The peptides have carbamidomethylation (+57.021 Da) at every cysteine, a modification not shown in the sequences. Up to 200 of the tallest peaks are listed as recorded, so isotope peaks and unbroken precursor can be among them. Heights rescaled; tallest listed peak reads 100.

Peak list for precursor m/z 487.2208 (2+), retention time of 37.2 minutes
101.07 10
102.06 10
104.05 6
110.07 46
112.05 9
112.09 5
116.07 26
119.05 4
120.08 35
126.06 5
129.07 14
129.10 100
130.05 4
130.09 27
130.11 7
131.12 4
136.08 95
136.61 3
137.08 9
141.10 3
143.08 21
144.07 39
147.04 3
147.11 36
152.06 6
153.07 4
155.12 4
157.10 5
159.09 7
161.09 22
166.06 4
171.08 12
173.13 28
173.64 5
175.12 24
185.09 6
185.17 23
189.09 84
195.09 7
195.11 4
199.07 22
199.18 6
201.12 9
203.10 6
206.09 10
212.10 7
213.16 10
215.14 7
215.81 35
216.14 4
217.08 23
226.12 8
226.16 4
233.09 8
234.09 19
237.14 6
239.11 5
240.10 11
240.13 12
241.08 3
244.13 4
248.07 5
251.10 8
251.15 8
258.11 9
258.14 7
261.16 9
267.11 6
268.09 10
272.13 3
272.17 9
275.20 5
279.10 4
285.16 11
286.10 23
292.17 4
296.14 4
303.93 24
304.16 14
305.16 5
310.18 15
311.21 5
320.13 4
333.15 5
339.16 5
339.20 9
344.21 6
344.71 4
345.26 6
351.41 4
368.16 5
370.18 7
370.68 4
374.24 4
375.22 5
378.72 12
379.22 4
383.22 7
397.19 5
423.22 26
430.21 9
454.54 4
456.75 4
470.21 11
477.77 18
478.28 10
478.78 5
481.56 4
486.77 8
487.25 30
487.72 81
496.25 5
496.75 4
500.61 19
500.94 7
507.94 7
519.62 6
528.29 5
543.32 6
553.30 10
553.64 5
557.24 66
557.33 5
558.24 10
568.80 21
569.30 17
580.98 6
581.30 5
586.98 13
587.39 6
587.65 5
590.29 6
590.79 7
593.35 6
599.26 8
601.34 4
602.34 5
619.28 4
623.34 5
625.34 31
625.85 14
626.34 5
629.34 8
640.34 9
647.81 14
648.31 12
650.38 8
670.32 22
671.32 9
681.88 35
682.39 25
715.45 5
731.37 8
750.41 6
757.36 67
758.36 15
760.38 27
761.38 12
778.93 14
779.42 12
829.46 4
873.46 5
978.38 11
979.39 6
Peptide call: DTSISCYK
Conf.: very high
Modifications: only the fixed ones
Elemental formula: C40H64N10O16S
Precursor mass error: +4.9 ppm
Explained intensity: 30%
Bond coverage: 6 of 7
Organism: Mus musculus
Measured neutral mass: 972.427 Da
Residues whose order the peaks leave open: D1-T2
Fragment assignments: 129.10 = y1-18; 136.08 = imm. Y; 189.09 = a2; 757.36 = y6; 557.24 = y4; 147.11 = y1; 130.09 = y1-17; 286.10 = b3-18; 217.08 = b2; 199.07 = b2-18; 670.32 = y5; 758.36 = y6 13C; 310.18 = y2; 470.21 = y3; 558.24 = y4 13C; 137.08 = imm. Y 13C; 370.18 = y6-18(2+); 130.11 = y1-18 13C; 292.17 = y2-18; 370.68 = y6-18(2+) 13C

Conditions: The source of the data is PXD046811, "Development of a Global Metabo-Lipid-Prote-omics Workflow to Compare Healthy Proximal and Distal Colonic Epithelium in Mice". In terms of species, the sample is from Mus musculus. Conditions of this sample: genotype: wild type; health: healthy. Proteolysis: trypsin. These are HCD spectra acquired on Q Exactive HF-X.